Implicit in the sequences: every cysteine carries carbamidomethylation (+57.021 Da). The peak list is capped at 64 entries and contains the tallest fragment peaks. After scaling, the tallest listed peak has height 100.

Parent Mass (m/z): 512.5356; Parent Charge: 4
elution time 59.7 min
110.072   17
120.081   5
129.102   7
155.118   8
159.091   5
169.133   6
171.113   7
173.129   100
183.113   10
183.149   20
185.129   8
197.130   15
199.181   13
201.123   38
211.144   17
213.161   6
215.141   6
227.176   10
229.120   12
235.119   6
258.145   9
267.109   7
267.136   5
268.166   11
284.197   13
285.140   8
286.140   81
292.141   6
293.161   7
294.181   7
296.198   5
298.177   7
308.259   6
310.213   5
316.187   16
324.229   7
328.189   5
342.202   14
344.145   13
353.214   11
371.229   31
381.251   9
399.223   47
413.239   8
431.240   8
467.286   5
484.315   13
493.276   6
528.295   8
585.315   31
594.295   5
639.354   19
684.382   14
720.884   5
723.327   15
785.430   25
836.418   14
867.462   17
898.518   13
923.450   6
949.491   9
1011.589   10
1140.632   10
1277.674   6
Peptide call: LSIDDLIHEIITVGPHFK [confident]
Mods: none | Elemental formula: C95H151N23O27 | Theoretical neutral mass: 2046.1150 Da | Mass error: -0.8 ppm | Matched intensity: 47% | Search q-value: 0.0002 | Precursor neutral mass: 2046.113 Da | Cleavage: one end was not made by the enzyme
Ion assignments: 173.129 a2, 201.123 b2, 371.229 int(ITVG), 585.315 y5, 785.430 y7, 639.354 y11++, 867.462 y15++, 110.072 Imm-H, 342.202 int(DLI), 684.382 y6, 898.518 y8, 344.145 int(IDD), 1140.632 y10, 183.113 b2-H2O, 258.145 int(TVG), 528.295 y4, 431.240 y3, 293.161 y5++, 129.102 y1-H2O, 294.181 y2, 493.276 int(LIHE), 292.141 int(GPH), 296.198 b3-H2O, 120.081 Imm-F

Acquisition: The sample originates from Saccharomyces cerevisiae. Recorded for this sample: material: affinity-purified protein complexes from cell lysate; medium: YPD rich medium; time: grown to OD600 1.0; extract: anti-FLAG or IgG bead affinity purification, on-bead trypsin digest. The proteins had been digested by trypsin. Mass spectrometer: Q Exactive HF. Fragmentation method: HCD.